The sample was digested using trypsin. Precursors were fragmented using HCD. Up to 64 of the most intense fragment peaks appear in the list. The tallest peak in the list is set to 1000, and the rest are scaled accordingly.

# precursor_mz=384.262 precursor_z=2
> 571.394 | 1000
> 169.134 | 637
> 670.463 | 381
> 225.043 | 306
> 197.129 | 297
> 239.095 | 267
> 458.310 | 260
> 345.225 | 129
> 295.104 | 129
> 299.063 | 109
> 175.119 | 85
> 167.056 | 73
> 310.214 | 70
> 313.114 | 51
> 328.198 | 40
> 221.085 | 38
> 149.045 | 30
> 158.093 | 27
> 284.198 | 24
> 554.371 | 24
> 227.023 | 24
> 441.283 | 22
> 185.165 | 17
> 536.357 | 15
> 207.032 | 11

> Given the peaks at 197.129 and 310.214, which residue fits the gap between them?
Here the gap is 113.085, a match for leucine or isoleucine (L/I) with its residue mass of 113.084.

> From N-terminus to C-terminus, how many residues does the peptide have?
7 residues long.

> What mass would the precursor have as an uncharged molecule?
Taking the proton mass 1.00728 off the m/z and then multiplying by 2 gives 766.509 Da.

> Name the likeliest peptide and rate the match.
PVLLGLR
Conf.: 98%

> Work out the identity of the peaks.
175.12	y1
345.23	y3
458.31	y4
571.39	y5
670.46	y6
197.13	b2
310.21	b3
158.09	y1-NH3
328.20	y3-NH3
441.28	y4-NH3
554.37	y5-NH3
169.13	a2
284.20	int. LLG

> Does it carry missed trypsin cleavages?
None were missed.

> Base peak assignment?
The peak at m/z 571.394 comes from y5, that is, the last 5 residues (LLGLR), charge 1+.